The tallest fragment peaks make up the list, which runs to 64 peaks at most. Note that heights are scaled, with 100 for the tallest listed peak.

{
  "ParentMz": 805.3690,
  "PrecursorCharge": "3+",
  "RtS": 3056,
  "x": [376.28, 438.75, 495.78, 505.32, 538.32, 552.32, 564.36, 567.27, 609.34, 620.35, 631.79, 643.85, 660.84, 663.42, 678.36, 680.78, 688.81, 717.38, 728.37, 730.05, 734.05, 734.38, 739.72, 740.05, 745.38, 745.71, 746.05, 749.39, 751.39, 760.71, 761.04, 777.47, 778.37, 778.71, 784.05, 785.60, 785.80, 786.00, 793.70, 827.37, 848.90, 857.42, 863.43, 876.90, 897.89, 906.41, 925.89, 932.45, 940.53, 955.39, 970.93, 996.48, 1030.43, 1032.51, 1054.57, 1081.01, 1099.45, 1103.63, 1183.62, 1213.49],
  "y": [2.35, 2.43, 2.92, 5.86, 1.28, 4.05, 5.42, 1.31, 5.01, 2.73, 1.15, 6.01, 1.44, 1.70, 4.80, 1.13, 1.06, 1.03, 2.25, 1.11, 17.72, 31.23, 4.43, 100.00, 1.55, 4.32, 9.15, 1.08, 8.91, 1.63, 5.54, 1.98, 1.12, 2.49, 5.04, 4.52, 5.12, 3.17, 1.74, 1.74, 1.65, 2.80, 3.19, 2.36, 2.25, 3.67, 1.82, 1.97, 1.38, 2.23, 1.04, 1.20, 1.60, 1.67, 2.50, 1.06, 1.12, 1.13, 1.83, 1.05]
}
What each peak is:
* 376.28 = y1
* 438.75 = b3^2
* 495.78 = b4^2
* 505.32 = y2
* 552.32 = b5^2
* 609.34 = b6^2
* 620.35 = y3
* 643.85 = b7-98^2
* 749.39 = y4
* 848.90 = b10-98^2
* 863.43 = y5
* 897.89 = b10^2
* 906.41 = b11-98^2
* 932.45 = y6-98
* 955.39 = b11^2
* 970.93 = b12-98^2
* 1030.43 = y6
* 1099.45 = y7-98
* 1103.63 = b5
* 1213.49 = y8-98
Sequence: (+229.16)-K(+229.16)C(+57.02)ENINS(+79.97)S(+79.97)NEDEK(+229.16), probability 99%
Mods: a TMT 6/10/11-plex tag on the N-terminus, a TMT 6/10/11-plex tag on K1, carbamidomethylation on C2, phosphorylation on S7, phosphorylation on S8 and a TMT 6/10/11-plex tag on K13
Molecular formula: C84[13C]12H161N22[15N]3O40P2S
Calculated monoisotopic mass: 2413.0842 Da
Matched intensity: 17%
Bond coverage: 10 of 12
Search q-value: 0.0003
From protein: Regulator of nonsense transcripts 1, putative (PF3D7_1005500, A0A143ZY29)
Position in protein: 417-429
Observed mass: 2413.085 Da
Stretches of unproven order: K1-E3

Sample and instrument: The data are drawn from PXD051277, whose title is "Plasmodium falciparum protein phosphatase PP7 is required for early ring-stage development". Species: Plasmodium falciparum 3D7. The sample: strain: 3D7 DiCre PP7-HA:loxP; material: schizonts (saponin-lysed parasite pellet); medium: RPMI 1640 with Albumax II in human erythrocytes; extract: SMOAC phosphopeptide enrichment, basic reversed-phase fractionation; tmt channels: vehicle (DMSO) vs rapamycin-induced PP7 disruption, 5 each; fraction: fraction 4. Enzymatic digestion was performed using trypsin. Acquired on Orbitrap Eclipse with CID.